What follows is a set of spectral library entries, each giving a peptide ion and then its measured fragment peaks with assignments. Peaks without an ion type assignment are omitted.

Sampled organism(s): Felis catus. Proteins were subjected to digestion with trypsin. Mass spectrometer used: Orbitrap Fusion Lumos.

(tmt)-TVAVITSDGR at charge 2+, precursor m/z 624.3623
112.0865 | 5 Imm-R-NH3
158.0925 | 5 y1-NH3
175.1179 | 16 y1
215.1127 | 5 y2-NH3
230.1689 | 39 cleaved tag
232.1391 | 100 y2
303.2209 | 6 a1
331.2164 | 21 b1
402.2911 | 6 a2
430.2843 | 13 b2
501.3209 | 31 b3
518.2175 | 6 y5-NH3
572.3958 | 8 a4
600.3881 | 38 b4
615.3536 | 18 precursor-H2O^2+
648.3300 | 7 y6
713.4725 | 16 b5
747.3973 | 12 y7
814.5223 | 10 b6
818.4321 | 16 y8
917.4990 | 19 y9
1016.5756 | 35 b8
How sure: 99%

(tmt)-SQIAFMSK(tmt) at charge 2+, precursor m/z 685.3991
120.0804 | 9 Imm-F
230.1694 | 100 cleaved tag
289.2069 | 7 a1
317.2019 | 26 b1
376.2749 | 49 y1
445.2598 | 53 b2
463.3079 | 29 y2
530.3467 | 22 a3
558.3433 | 27 b3
594.3449 | 25 y3
601.3873 | 11 a4
629.3809 | 54 b4
676.3931 | 28 precursor-H2O^2+
741.4139 | 30 y4
776.4493 | 31 b5
812.4526 | 57 y5
879.4922 | 7 a6
907.4852 | 19 b6
925.5363 | 21 y6
994.5229 | 12 b7
How sure: 99%

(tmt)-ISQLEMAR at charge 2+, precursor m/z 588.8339
102.0548 | 6 Imm-E
104.0527 | 11 Imm-M
112.0867 | 5 Imm-R-NH3
157.1080 | 2 y1-H2O
158.0921 | 12 y1-NH3
175.1186 | 54 y1
203.0846 | 2 MA internal
216.0968 | 3 SQ internal
229.1291 | 14 y2-NH3
230.1697 | 62 cleaved tag
243.1343 | 4 LE internal
246.1550 | 4 y2
315.2587 | 26 a1
329.1814 | 2 SQL internal
343.2536 | 25 b1
360.1694 | 11 y3-NH3
377.1957 | 34 y3
430.2851 | 10 b2
458.2228 | 4 SQLE internal
488.2286 | 2 y4-H2O
489.2125 | 3 y4-NH3
506.2385 | 3 y4
530.3478 | 4 a3
540.3314 | 2 b3-H2O
558.3430 | 40 b3
579.8268 | 16 precursor-H2O^2+
580.3205 | 9 precursor-NH3^2+
619.3218 | 9 y5
643.4329 | 7 a4
671.4264 | 35 b4
747.3785 | 9 y6
772.4732 | 10 a5
782.4514 | 3 b5-H2O
783.4405 | 2 b5-NH3
800.4680 | 100 b5
816.3958 | 3 y7-H2O
817.3818 | 3 y7-NH3
834.4100 | 69 y7
903.5181 | 3 a6
931.5075 | 36 b6
974.5462 | 3 a7
1002.5365 | 21 b7
How sure: 99%

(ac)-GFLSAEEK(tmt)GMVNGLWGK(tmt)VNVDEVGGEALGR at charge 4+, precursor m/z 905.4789
120.0806 | 77 Imm-F
159.0915 | 15 Imm-W
175.1189 | 13 y1
230.1700 | 100 cleaved tag
232.1400 | 10 y2
247.1077 | 34 b2
332.1966 | 15 a3
360.1921 | 31 b3
416.2617 | 13 y4
429.2134 | 23 b4-H2O
500.2504 | 9 b5-H2O
544.3271 | 9 EK(tmt)G internal
659.3472 | 42 y7
758.4155 | 14 y8
796.4101 | 11 b13^2+
836.4666 | 16 y14^2+
864.9774 | 56 y15^2+
887.4623 | 42 y9
958.0157 | 85 y16^2+
991.5380 | 11 y24^3+
1002.4789 | 16 y10
1014.5593 | 12 y17^2+
1034.5579 | 17 y25^3+
1043.0664 | 25 y18^2+
1058.2347 | 26 y26^3+
1087.2407 | 31 y27^3+
1091.5867 | 18 y19-NH3^2+
1100.0885 | 46 y19^2+
1140.6237 | 10 y20-H2O^2+
1149.6232 | 55 y20^2+
1190.6272 | 26 b9
1243.6576 | 20 y22^2+
1314.6664 | 11 y13
1321.6638 | 19 b10
1420.7439 | 13 b11
How sure: 99%